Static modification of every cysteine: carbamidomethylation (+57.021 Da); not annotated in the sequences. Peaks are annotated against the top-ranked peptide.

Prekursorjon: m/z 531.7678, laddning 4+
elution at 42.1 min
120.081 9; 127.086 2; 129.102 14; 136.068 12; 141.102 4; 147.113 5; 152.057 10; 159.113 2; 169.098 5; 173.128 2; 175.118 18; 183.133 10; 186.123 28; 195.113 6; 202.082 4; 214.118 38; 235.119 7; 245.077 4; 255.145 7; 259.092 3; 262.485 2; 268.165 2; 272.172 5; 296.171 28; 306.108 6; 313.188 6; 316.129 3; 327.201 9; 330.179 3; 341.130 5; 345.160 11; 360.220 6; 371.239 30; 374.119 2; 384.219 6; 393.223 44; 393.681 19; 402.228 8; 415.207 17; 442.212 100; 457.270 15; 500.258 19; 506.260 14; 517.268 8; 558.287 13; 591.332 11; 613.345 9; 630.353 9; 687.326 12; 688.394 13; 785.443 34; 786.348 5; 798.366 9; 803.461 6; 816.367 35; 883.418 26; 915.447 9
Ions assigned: 175.118: y1 +R | 371.239: y3 +PV | 186.123: y3^2+ | 345.160: y5^2+ +HT(+79.97) | 393.681: y6^2+ +P | 883.418: y7 +P | 442.212: y7^2+ | 330.179: b3 +KSN | 558.287: b5 +LD | 687.326: b6 +E | 816.367: b7 +E | 915.447: b8 +V | 591.332: y5-H3PO4 | 296.171: y5-H3PO4^2+ | 688.394: y6-H3PO4 | 785.443: y7-H3PO4 | 393.223: y7-H3PO4^2+ | 798.366: b7-H2O | 195.113: int PP | 202.082: int SN | 214.118: int VN | 235.119: int PH | 245.077: int DE | 259.092: int EE | 313.188: int VNV | 327.201: int NVI | 374.119: int DEE
Peptide: KSNLDEEVNVIPPHT(+79.97)PVR
Probability: 99%
Modified residues: phosphorylation on T15
Molecular formula: C89H147N26O32P
Theoretical neutral mass: 2123.0412 Da
Precursor mass error: +0.4 ppm
Explained intensity: 70%
Bonds covered: 10 of 17
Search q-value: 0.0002
Source protein: Retinoblastoma-associated protein (RB1, P06400)
Measured neutral mass: 2123.042 Da
Residues whose order the peaks leave open: K1-N3, L4-D5, N9-I11, H14-T15, P16-V17

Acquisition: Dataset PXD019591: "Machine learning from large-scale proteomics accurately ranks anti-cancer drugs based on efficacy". The sample originates from Homo sapiens. Recorded for this sample: material: cancer cell line. Enzymatic digestion was performed using trypsin. The peptides were measured on Q Exactive Plus.